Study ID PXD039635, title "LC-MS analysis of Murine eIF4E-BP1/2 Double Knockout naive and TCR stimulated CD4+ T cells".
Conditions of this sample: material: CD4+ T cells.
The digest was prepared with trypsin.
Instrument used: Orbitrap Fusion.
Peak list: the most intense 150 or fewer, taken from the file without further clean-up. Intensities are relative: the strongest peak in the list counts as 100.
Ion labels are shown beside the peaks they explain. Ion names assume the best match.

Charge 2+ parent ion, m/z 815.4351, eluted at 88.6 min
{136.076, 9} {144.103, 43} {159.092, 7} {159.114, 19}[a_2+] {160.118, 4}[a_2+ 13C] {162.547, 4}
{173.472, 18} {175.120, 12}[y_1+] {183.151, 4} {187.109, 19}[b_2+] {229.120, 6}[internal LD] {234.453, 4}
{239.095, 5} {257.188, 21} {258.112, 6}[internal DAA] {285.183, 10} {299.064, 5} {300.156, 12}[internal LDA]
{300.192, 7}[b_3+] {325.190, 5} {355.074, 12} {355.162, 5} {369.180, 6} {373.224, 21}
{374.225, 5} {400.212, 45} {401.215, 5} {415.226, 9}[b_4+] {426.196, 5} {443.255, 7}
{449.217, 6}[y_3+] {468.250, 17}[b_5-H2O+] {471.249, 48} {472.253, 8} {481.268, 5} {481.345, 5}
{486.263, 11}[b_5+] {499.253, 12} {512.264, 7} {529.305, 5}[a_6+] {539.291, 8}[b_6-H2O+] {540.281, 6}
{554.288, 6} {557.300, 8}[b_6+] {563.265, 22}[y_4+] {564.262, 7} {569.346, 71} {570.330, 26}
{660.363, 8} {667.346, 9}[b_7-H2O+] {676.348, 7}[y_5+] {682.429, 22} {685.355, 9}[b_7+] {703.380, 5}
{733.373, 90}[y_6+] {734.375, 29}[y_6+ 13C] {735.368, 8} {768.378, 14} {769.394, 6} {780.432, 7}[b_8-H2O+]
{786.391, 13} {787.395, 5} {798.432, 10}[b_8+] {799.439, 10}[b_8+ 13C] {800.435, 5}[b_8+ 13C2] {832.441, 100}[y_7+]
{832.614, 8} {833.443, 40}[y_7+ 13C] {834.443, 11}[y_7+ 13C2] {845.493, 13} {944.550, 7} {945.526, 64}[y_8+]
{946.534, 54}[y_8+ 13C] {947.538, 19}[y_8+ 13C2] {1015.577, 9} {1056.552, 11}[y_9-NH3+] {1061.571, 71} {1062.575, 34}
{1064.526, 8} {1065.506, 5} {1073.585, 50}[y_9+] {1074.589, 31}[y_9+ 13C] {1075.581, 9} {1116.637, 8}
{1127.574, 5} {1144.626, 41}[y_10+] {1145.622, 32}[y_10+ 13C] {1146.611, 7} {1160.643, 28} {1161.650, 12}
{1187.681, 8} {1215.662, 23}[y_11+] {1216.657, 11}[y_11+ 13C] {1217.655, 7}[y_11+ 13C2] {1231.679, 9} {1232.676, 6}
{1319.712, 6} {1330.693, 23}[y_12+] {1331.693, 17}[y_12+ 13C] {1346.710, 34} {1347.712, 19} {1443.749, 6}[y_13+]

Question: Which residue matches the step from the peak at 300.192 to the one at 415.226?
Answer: The observed gap, 115.034, agrees with the residue mass of aspartate (D), 115.027.

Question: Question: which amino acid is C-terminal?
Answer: It is arginine (R).

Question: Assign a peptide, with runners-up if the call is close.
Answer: SVLDAAQIVGLNC(cm)LR
Chance of being right: 0.99